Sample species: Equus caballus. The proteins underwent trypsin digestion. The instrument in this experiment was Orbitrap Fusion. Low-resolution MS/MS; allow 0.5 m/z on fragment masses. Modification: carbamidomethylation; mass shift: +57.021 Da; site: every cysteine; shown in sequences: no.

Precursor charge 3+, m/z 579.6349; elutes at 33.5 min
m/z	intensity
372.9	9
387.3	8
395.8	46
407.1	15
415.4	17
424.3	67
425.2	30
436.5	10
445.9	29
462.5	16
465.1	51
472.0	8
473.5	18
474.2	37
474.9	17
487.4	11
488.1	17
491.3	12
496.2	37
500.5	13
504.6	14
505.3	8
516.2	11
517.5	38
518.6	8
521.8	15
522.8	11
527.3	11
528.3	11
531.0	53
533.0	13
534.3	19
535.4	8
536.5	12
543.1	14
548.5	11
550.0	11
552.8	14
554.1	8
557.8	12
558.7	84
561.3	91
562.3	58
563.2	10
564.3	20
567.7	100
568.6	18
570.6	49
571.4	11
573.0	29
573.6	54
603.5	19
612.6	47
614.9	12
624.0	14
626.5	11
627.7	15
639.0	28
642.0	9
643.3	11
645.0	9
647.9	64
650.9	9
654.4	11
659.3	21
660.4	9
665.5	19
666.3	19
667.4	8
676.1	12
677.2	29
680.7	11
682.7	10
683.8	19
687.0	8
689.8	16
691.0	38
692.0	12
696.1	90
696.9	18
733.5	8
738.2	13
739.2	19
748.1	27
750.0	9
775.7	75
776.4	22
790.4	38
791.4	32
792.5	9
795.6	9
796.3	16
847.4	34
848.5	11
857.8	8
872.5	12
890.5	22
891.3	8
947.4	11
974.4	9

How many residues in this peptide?
17 residues long.

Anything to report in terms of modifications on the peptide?
None to report.

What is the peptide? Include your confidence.
ELSIAYGGVGPTTICAK [0.99]

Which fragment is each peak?
y8^2+ 424.3, b9^2+ 445.9, b10^2+ or y9^2+ 474.2, y4 491.3, y11^2+ 531.0, y12^2+ 612.6, b13^2+ 624.0, y13^2+ 647.9, y15^2+ 748.1, y7 790.4, y8 847.4, y8 13C 848.5, b9 890.5, b9 13C 891.3, b10 947.4

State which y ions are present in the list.
y4, y7, y8, y11, y12, y13 and y15.